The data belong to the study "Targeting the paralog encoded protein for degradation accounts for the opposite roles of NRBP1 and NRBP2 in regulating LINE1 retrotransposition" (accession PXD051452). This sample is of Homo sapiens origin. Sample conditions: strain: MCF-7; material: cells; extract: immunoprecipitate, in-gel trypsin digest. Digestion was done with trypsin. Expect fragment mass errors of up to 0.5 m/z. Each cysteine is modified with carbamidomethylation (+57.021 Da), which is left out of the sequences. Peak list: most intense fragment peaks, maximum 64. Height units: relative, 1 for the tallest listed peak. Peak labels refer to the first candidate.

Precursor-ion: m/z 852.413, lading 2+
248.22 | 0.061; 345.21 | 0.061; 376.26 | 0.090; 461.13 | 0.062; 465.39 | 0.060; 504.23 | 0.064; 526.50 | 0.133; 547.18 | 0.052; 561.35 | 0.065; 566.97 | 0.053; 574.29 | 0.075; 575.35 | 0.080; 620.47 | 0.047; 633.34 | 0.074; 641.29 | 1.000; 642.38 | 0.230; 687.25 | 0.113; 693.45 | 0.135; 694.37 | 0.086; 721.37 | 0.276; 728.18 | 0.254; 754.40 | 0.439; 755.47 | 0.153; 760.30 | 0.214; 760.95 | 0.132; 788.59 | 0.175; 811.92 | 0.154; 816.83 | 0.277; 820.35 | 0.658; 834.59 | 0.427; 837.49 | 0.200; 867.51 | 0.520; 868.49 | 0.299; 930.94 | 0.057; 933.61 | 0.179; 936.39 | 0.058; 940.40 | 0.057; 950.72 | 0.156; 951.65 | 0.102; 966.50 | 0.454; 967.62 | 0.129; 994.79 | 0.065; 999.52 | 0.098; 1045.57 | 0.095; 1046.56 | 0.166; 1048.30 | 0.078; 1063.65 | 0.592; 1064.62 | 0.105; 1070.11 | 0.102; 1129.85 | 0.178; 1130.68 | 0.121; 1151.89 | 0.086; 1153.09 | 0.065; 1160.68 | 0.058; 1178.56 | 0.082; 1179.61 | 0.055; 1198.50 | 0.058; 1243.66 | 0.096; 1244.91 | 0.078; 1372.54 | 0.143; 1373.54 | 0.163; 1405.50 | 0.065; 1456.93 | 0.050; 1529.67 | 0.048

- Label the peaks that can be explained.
  248.22 = y2, 345.21 = y3-H2O, 461.13 = b4, 526.50 = y4, 547.18 = a5, 575.35 = b5, 641.29 = y5, 642.38 = y5 isotope, 687.25 = y11 2+, 721.37 = b6-NH3, 754.40 = y6, 755.47 = y6 isotope, 760.30 = y12 2+, 820.35 = b7-NH3, 837.49 = b7, 867.51 = y7, 868.49 = y7 isotope, 933.61 = b8-NH3, 950.72 = b8, 951.65 = b8 isotope, 966.50 = y8, 967.62 = y8 isotope, 1045.57 = b9-H2O, 1046.56 = b9-NH3, 1063.65 = b9, 1064.62 = b9 isotope, 1129.85 = y9, 1130.68 = y9 isotope, 1160.68 = b10-H2O, 1178.56 = b10, 1179.61 = b10 isotope, 1243.66 = y10, 1372.54 = y11, 1456.93 = b12, 1529.67 = a13

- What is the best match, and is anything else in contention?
  #1 LAM[+15.9949]ENYVLIDYDTK: firm, 99%

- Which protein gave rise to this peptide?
  Histone-lysine N-methyltransferase, H3 lysine-79 specific (DOT1L, Q8TEK3), residues 53 to 66.